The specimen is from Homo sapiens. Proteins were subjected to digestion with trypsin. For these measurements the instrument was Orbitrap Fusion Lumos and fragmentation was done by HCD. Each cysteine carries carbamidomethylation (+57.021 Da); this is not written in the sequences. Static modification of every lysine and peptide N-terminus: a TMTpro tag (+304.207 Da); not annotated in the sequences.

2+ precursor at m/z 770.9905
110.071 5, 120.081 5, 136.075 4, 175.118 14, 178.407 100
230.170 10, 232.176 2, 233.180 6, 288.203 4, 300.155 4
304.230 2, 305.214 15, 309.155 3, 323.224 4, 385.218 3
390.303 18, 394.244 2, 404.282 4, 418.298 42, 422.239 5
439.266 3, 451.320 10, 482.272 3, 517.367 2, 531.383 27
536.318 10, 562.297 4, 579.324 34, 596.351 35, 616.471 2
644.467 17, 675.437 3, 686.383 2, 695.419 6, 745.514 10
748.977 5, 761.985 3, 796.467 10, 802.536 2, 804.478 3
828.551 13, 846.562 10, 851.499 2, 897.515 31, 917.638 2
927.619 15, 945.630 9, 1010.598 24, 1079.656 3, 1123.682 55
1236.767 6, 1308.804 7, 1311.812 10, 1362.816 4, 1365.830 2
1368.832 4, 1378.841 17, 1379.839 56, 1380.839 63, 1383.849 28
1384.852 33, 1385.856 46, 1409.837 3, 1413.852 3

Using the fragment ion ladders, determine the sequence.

For the precursor at m/z 770.9905 in charge state 2+, the neutral mass is 1539.966 Da.

y series from the C-terminal end, starting value H2O + H+ (19.018):
y1 175.118: +156.100 = R
y2 288.203: +113.085 = L/I
y(n) 596.351: +308.148 = an unassigned stretch
y(n) 695.419: +99.068 = V
y(n) 796.467: +101.048 = T
y(n) 897.515: +101.048 = T
y(n) 1010.598: +113.083 = L/I
y(n) 1123.682: +113.084 = L/I
Difference between MH+ and the last y ion: 417.29 = L/I with the terminal +304.21

b series, read from the N-terminus, beginning at a proton (1.007):
b1 418.298: +417.291 = L/I with the terminal +304.21
b2 531.383: +113.085 = L/I
b3 644.467: +113.084 = L/I
b4 745.514: +101.047 = T
b5 846.562: +101.048 = T
b6 945.630: +99.068 = V

Combined: LLLTTV[308.148]LR. These steps give only the mass of each gap. I and L are not distinguished.

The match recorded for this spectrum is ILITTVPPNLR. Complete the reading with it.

PPN accounts for the 308.148 gap (calc. 308.148).
The peptide's calculated mass is 1539.967 Da.

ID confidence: high
Fragment annotation: y1+ = 175.118, y2+ = 288.203, tag ion = 305.214, int. PPN = 309.155, y3-NH3+ = 385.218, a1+ = 390.303, b1+ = 418.298, int. PPNL = 422.239, y4-NH3+ = 482.272, b2+ = 531.383, y5-NH3+ = 579.324, y5+ = 596.351, a3+ = 616.471, b3+ = 644.467, y6+ = 695.419, b4+ = 745.514, prec-H2O++ = 761.985, y7+ = 796.467, b5-H2O+ = 828.551, b5+ = 846.562, y8+ = 897.515, a6+ = 917.638, b6-H2O+ = 927.619, b6+ = 945.630, y9+ = 1010.598, y10+ = 1123.682